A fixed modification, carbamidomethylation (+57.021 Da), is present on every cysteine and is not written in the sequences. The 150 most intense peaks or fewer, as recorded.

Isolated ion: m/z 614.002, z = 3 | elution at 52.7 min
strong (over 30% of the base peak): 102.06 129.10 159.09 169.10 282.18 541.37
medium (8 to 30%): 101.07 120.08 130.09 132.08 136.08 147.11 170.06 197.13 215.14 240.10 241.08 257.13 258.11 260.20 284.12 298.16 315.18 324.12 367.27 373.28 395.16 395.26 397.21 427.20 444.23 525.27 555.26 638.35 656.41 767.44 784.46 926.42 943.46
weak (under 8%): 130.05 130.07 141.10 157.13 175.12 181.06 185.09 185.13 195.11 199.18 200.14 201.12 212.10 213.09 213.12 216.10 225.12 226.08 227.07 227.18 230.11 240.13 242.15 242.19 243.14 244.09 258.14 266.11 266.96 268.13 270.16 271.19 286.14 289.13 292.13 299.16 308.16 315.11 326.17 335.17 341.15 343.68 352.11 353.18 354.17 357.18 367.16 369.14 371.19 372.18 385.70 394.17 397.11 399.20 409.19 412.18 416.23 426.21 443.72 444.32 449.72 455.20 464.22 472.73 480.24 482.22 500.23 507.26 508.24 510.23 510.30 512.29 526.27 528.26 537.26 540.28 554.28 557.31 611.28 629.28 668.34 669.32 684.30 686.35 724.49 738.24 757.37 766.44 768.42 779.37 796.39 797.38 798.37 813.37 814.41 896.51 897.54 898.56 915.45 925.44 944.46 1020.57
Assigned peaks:
* 147.11 = y1 +K
* 260.20 = y2 +I
* 373.28 = y3 +L
* 444.32 = y4 +A
* 541.37 = y5 +P
* 271.19 = y5^2+
* 656.41 = y6 +D
* 784.46 = y7 +Q
* 897.54 = y8 +I
* 315.18 = b2 +WK
* 444.23 = b3 +E
* 557.31 = b4 +L
* 686.35 = b5 +E
* 343.68 = b5^2+
* 814.41 = b6 +Q
* 943.46 = b7 +E
* 129.10 = y1-H2O
* 130.09 = y1-NH3
* 242.19 = y2-H2O
* 766.44 = y7-H2O
* 767.44 = y7-NH3
* 298.16 = b2-NH3
* 426.21 = b3-H2O
* 427.20 = b3-NH3
* 540.28 = b4-NH3
* 668.34 = b5-H2O
* 669.32 = b5-NH3
* 335.17 = b5-NH3^2+
* 796.39 = b6-H2O
* 797.38 = b6-NH3
* 399.20 = b6-NH3^2+
* 925.44 = b7-H2O
* 926.42 = b7-NH3
* 416.23 = a3
* 282.18 = PAL internal
* 284.12 = DPA internal
* 341.15 = QDP internal
* 353.18 = LEQ-H2O internal
* 354.17 = ELE-H2O internal
* 357.18 = IQD internal
* 371.19 = LEQ internal
* 372.18 = ELE internal
* 395.26 = PALI internal
* 397.21 = DPAL internal
* 412.18 = QDPA internal
* 500.23 = ELEQ internal
* 101.07 = imm. Q
* 102.06 = imm. E
* 159.09 = imm. W
* 299.16 = b2-NH3 13C
* 944.46 = b7 13C
Best hit: WKELEQEIQDPALIK
Probability: 99%
Runners-up: n/a
Explained intensity: 58%
Backbone bonds with an ion: 13 of 14
Observed mass: 1838.984 Da
Stretches of unproven order: W1-K2

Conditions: Sample conditions: material: cell pellet. Peptides were produced with trypsin as the protease. Acquisition was done on Q Exactive.